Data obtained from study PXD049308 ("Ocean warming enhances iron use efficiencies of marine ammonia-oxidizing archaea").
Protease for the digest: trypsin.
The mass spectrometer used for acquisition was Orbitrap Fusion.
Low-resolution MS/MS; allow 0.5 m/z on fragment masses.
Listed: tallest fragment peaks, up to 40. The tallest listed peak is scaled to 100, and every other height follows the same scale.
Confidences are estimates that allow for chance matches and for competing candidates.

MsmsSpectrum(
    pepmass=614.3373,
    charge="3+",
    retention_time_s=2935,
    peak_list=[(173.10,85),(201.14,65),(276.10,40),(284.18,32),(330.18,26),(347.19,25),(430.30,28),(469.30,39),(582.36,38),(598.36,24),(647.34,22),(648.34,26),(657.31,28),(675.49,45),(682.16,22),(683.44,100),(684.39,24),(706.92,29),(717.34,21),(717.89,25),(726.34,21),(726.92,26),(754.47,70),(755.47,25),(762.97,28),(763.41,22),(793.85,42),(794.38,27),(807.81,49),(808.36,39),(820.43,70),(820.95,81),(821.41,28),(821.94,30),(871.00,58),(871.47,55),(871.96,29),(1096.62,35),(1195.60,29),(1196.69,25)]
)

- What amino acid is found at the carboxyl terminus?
  That is lysine (K).

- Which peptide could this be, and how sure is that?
  VTFQAVVDNLATIANHK - very high, 99%

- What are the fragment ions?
  a2+: 173.10
b2+: 201.14
y2+: 284.18
b3-H2O+: 330.18
y4+: 469.30
y5+: 582.36
y11++: 598.36
y12++: 648.34
y6+: 683.44
y6+ isotope: 684.39
y7+: 754.47
y7+ isotope: 755.47
y15++: 820.95
y16++: 871.47
y10+: 1096.62
y11+: 1195.60
y11+ isotope: 1196.69

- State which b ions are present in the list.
  b2.